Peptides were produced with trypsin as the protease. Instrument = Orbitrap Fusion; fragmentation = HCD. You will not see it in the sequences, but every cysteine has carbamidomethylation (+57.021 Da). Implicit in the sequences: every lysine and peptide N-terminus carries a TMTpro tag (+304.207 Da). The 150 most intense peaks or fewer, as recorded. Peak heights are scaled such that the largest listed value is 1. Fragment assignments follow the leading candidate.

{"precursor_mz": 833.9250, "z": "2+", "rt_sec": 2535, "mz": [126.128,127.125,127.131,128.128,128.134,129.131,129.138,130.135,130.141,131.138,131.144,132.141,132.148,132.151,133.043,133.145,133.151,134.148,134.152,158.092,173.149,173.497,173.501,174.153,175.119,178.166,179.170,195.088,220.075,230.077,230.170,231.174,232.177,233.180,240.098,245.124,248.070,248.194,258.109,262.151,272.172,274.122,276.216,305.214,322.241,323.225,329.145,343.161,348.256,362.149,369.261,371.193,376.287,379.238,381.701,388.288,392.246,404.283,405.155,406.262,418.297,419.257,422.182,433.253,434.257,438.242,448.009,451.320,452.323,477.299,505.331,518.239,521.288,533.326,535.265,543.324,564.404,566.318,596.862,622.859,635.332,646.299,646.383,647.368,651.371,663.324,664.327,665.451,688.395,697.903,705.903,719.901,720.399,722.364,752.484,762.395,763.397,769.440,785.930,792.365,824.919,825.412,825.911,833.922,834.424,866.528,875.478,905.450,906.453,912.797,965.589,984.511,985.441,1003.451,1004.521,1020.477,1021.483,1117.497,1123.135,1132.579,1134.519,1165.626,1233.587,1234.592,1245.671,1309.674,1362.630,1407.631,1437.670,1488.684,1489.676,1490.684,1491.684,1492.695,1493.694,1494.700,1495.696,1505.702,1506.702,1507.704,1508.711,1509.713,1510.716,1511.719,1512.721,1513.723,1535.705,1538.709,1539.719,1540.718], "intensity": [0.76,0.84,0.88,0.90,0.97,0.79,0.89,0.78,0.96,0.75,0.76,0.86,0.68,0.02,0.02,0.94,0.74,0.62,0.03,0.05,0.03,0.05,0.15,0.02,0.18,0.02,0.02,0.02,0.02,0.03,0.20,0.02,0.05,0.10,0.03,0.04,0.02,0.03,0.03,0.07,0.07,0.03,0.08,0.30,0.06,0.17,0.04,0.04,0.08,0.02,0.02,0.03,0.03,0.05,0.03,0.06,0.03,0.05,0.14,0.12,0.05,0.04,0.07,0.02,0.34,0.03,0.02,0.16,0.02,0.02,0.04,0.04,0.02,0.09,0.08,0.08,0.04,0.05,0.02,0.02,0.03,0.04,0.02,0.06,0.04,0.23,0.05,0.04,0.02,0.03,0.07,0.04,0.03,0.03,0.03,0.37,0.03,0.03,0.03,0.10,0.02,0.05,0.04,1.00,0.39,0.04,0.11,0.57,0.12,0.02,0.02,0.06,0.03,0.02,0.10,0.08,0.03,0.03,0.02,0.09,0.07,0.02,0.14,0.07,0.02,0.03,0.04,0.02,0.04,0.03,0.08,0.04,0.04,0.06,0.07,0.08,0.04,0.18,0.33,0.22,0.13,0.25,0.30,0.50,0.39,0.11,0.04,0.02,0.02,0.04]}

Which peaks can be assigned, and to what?
175.119 -> y1 +R, 262.151 -> y2 +S, 422.182 -> y3 +C, 535.265 -> y4 +I, 663.324 -> y5 +Q, 792.365 -> y6 +E, 905.450 -> y7 +I, 1020.477 -> y8 +D, 1134.519 -> y9 +N, 1233.587 -> y10 +V, 434.257 -> b1 +E, 533.326 -> b2 +V, 647.368 -> b3 +N, 762.395 -> b4 +D, 875.478 -> b5 +I, 1004.521 -> b6 +E, 1132.579 -> b7 +Q, 1245.671 -> b8 +I, 158.092 -> y1-NH3, 245.124 -> y2-NH3, 405.155 -> y3-NH3, 518.239 -> y4-NH3, 646.299 -> y5-NH3, 1003.451 -> y8-NH3, 1117.497 -> y9-NH3, 406.262 -> a1, 505.331 -> a2, 824.919 -> precursor-H2O++, 825.412 -> precursor-NH3++, 833.922 -> precursor++, 329.145 -> internal-VND, 343.161 -> internal-NDI, 371.193 -> internal-IEQ, 133.043 -> immonium C(cam), 305.214 -> tag ion, 126.128 -> tag reporter, 127.125 -> tag reporter, 127.131 -> tag reporter, 128.128 -> tag reporter, 128.134 -> tag reporter, 129.131 -> tag reporter, 129.138 -> tag reporter, 130.135 -> tag reporter, 130.141 -> tag reporter, 131.138 -> tag reporter, 131.144 -> tag reporter, 132.141 -> tag reporter, 132.148 -> tag reporter, 132.151 -> tag reporter, 133.145 -> tag reporter, 133.151 -> tag reporter, 134.148 -> tag reporter, 134.152 -> tag reporter, 664.327 -> y5 isotope, 763.397 -> b4 isotope, 825.911 -> precursor-NH3++ isotope, 834.424 -> precursor++ isotope, 906.453 -> y7 isotope, 1021.483 -> y8 isotope, 1234.592 -> y10 isotope

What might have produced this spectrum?
EVNDIEQICSR, probability 0.99